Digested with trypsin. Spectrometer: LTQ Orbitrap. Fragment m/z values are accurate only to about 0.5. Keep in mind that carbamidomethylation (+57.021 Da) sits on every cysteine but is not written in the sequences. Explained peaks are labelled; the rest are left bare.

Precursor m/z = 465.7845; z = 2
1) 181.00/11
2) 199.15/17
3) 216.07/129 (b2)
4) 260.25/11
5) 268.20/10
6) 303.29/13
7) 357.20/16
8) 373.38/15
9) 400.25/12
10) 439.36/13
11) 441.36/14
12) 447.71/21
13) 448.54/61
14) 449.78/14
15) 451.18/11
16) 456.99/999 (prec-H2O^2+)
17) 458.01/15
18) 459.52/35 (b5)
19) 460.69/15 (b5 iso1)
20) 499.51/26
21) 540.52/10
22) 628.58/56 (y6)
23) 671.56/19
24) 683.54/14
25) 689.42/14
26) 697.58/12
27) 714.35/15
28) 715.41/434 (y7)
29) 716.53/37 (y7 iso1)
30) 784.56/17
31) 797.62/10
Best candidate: SQSGVVIIK (99%)
PTMs: none | Chemical formula: C41H75N11O13 | Precursor mass error: -0.1 ppm | Bonds covered: 3 of 8 | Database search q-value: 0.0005 | Precursor neutral mass: 929.554 Da | Stretches of unproven order: S1-Q2, G4-V5, V6-K9